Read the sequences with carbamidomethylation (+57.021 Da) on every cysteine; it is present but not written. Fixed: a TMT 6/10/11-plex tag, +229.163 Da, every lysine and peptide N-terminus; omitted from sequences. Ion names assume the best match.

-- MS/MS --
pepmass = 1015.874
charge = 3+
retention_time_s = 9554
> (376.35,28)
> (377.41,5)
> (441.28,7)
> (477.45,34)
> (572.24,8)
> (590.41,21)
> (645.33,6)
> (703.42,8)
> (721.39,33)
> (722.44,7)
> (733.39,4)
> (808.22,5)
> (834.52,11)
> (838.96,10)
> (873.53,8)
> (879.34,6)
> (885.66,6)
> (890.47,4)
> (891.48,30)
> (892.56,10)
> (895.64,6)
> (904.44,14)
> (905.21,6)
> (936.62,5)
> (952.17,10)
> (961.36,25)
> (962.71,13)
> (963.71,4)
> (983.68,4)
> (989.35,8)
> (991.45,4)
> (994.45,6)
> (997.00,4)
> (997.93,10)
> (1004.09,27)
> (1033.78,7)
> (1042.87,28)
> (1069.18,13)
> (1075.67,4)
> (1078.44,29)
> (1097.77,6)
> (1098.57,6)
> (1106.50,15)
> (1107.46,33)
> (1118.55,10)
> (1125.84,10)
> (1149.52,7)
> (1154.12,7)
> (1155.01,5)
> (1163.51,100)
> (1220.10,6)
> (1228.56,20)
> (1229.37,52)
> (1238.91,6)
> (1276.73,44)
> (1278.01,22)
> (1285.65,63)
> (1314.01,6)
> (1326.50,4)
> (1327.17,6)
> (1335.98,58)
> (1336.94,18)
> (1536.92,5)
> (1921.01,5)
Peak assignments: y1 (376.35), y1 13C (377.41), y2 (477.45), y3 (590.41), y4-H2O (703.42), y4 (721.39), y4 13C (722.44), b5 (733.39), y5 (834.52), b14-H2O^2 (838.96), y6-H2O (873.53), y14^2 (885.66), y6 (891.48), y6 13C (892.56), b15-H2O^2 (895.64), b15^2 (904.44), b16-H2O^2 (952.17), b16^2 (961.36), y7 (962.71), y7 13C (963.71), b7 (989.35), b17-H2O^2 (1033.78), b17^2 (1042.87), b18-H2O^2 (1069.18), b18^2 (1078.44), b19-H2O^2 (1097.77), b19^2 (1106.50), b8 (1118.55), y8 (1125.84), b20-H2O^2 (1154.12), b20^2 (1163.51), b21^2 (1228.56), y9 (1238.91), b10 (1276.73), b23^2 (1335.98), b12 (1536.92), b16 (1921.01)
Best match: TVDGMQQEGTPYTGILYAGIMLTK [very high]
Formula: C130[13C]8H223N29[15N]2O41S2 | Matched intensity: 66% | Backbone bonds with an ion: 14 of 23 | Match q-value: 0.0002 | Protein: Trifunctional purine biosynthetic protein adenosine-3 (GART, P22102) | Protein positions: 258-281 | Stretches of unproven order: T1-M5, G9-T10, P11-Y12, T13-I15

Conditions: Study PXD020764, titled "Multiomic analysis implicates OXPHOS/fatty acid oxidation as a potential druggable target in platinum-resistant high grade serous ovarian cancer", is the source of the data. Organism of origin: Homo sapiens. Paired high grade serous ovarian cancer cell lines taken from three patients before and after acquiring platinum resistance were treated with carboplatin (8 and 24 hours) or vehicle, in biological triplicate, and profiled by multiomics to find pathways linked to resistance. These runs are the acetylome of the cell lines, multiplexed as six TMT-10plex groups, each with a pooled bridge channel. Experimental condition: material: cells; health: high grade serous ovarian cancer; extract: acetyl-lysine peptide enrichment (acetylome); multiplexed conditions: cell line pairs (platinum-sensitive and resistant), carboplatin 8 h, 24 h or vehicle, plus bridge channel. Peptides were generated by digestion with trypsin. Instrument: Orbitrap Fusion, CID. The fragment scans are low resolution (about ±0.5 m/z).